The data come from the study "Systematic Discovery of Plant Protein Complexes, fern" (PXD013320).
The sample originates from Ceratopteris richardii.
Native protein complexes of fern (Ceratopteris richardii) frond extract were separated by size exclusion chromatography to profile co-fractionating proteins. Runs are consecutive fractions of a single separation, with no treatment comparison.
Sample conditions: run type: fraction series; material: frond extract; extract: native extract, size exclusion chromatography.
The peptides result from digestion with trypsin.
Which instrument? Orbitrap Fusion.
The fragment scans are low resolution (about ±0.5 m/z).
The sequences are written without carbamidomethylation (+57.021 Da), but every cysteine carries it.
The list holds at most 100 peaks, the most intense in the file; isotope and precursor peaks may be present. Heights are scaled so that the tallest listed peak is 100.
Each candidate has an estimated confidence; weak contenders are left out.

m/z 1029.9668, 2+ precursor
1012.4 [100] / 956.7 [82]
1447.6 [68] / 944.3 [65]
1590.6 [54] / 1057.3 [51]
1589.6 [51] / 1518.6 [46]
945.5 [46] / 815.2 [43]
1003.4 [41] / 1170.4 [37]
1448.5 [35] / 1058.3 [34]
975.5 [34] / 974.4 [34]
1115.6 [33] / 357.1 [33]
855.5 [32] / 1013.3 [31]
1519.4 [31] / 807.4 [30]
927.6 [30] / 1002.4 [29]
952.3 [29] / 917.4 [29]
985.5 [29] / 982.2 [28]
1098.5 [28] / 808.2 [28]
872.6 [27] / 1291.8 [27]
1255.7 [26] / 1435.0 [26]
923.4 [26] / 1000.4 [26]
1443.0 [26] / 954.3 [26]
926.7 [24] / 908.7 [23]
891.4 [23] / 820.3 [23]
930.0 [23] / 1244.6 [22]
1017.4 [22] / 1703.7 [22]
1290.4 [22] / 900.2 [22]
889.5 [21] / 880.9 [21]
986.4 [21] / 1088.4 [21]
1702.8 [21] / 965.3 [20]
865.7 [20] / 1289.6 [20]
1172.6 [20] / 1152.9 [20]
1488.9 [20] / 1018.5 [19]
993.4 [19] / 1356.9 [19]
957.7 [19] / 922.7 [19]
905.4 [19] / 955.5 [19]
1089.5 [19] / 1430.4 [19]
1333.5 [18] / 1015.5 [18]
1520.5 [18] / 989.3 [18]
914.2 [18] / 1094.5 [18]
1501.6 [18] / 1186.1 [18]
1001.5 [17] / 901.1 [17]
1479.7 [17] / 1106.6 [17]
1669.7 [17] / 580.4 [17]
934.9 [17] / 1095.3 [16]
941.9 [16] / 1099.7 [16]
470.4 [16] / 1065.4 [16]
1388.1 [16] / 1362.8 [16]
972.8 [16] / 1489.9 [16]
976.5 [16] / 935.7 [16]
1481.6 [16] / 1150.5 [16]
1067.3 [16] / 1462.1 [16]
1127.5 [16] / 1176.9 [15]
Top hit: NELLAANYLLEDHGDNEE
Probability correct: 99%
Modified residues: none
Precursor mass error: +0.6 ppm
Matched intensity: 37%
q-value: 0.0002
Order not fixed by the main ion series: N1-L3, D12-E17
Peaks accounted for: b17^2 (956.7); y12 (1447.6); y8 (944.3); y14+i (1590.6); y9 (1057.3); y14 (1589.6); y13 (1518.6); y8+i (945.5); y7 (815.2); y10 (1170.4); y12+i (1448.5); y9+i (1058.3); b10 (1115.6); b3 (357.1); y13+i (1519.4); b9 (1002.4); b9-NH3 (985.5); b10-NH3 (1098.5); b11 (1244.6); y15+i (1703.7); b8 (889.5); b9-NH3+i (986.4); y15 (1702.8); y11 (1333.5); y13-NH3 (1501.6); b13-NH3 (1479.7)